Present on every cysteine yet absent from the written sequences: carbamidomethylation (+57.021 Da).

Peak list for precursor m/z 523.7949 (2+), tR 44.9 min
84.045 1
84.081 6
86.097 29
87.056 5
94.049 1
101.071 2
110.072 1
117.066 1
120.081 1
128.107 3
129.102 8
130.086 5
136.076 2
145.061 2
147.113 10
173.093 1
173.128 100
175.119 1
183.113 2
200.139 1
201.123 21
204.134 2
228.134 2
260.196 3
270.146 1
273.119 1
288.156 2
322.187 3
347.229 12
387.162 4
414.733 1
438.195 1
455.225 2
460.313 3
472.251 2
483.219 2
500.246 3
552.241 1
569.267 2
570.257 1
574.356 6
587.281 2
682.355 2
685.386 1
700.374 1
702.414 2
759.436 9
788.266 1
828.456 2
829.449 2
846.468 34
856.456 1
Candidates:
  SLSGQNISLK | very high, 99%
Modifications: none; Chemical formula: C44H79N13O16; Precursor error: -1.5 ppm; Share of listed intensity explained: 91%; Bond coverage: 8 of 9; Cleavage: one end was not made by the enzyme; Order not fixed by the main ion series: S1-L2
Assigned peaks:
84.045 imm Q-17
84.081 imm K-17
86.097 imm L/I
87.056 imm N
101.071 imm Q
117.066 int. SG-28
129.102 y1-18
130.086 y1-17
145.061 int. SG
147.113 y1
173.128 a2
183.113 b2-18
200.139 int. NI-28
201.123 b2
228.134 int. NI
260.196 y2
270.146 b3-18
273.119 int. SGQ
288.156 b3
347.229 y3
387.162 int. SGQN
414.733 y8-18^2+
455.225 b5-18
460.313 y4
569.267 b6-18
570.257 b6-17
574.356 y5
587.281 b6
682.355 b7-18
685.386 y6-17
702.414 y6
759.436 y7
828.456 y8-18
829.449 y8-17
846.468 y8

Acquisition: The sample analysed here came from Segatella baroniae B14. The sample: strain: B14; material: cells; medium: M2-B. The proteins had been digested by trypsin. Run on Q Exactive HF, fragmented with HCD.